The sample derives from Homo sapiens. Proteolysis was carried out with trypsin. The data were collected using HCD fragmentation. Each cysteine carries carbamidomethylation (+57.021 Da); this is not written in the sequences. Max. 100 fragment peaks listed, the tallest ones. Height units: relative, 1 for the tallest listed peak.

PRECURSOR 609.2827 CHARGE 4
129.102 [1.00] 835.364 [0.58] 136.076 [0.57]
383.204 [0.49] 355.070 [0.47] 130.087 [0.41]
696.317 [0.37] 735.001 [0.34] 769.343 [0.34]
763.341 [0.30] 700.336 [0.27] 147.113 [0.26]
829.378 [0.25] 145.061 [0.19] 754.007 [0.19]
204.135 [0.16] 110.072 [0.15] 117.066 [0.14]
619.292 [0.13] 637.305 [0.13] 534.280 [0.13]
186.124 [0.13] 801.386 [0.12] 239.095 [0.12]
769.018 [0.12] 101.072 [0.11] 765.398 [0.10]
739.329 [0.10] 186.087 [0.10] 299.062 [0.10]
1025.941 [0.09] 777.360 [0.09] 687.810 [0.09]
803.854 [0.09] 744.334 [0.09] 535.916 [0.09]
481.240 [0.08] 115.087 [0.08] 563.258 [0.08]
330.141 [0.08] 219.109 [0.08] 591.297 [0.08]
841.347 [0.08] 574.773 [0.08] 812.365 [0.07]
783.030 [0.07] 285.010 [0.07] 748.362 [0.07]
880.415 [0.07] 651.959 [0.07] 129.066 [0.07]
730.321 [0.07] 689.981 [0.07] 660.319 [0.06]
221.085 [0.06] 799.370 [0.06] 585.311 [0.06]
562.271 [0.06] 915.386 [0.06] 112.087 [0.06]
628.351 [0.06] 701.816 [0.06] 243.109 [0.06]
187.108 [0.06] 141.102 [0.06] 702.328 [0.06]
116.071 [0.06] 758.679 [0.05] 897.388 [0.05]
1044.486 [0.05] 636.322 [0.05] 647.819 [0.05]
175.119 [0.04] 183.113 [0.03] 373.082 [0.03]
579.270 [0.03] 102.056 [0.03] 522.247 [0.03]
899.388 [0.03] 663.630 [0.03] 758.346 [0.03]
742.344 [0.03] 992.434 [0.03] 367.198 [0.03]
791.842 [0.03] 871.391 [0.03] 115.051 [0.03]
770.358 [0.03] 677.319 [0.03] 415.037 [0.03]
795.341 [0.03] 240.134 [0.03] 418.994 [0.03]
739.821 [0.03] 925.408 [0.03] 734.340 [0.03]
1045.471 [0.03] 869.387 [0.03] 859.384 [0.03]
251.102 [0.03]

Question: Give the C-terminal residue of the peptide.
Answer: K = lysine.

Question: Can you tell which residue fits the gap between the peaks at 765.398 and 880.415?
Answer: The step is 115.017; aspartate (D) has residue mass 115.027 and matches it.

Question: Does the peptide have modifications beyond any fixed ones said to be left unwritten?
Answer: Modifications to report: none.

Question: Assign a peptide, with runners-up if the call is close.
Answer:
  SGGQVRDEYRQDYDAGRGGYGK 99%

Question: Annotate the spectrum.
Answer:
  101.072 imm Q
  102.056 imm E
  112.087 imm R-NH3
  115.051 GG internal
  117.066 a2
  129.066 AG internal
  129.102 y1-H2O
  130.087 y1-NH3
  136.076 imm Y
  145.061 b2
  147.113 y1
  186.087 GQ internal
  186.124 y2-H2O
  187.108 y2-NH3
  204.135 y2
  243.109 GGQ internal
  330.141 b4
  367.198 y3
  383.204 y8(2+)
  481.240 y5
  522.247 y10(2+)
  535.916 y14(3+)
  563.258 YRQD internal
  574.773 b10(2+)
  585.311 b6
  651.959 b17(3+)
  687.810 b12-NH3(2+)
  689.981 b19(3+)
  696.317 b12(2+)
  700.336 b7
  702.328 y18(3+)
  744.334 b20(3+)
  748.362 y8-NH3
  763.341 b21(3+)
  765.398 y8
  769.343 b13-NH3(2+)
  783.030 y21(3+)
  801.386 a8
  829.378 b8
  835.364 b14(2+)
  859.384 y15-NH3(2+)
  880.415 y9
  899.388 b16(2+)
  925.408 y16(2+)
  992.434 b9
  1025.941 b19-NH3(2+)
  1044.486 y18-NH3(2+)

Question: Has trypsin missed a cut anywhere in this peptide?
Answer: 3, namely after R6, R10 and R17.

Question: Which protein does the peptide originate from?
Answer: Nuclear cap-binding protein subunit 2 (NCBP2, P52298), residues 130 to 151.

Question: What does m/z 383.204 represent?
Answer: You are looking at y8(2+) at m/z 383.204, which corresponds to the last 8 residues (AGRGGYGK), charge 2+.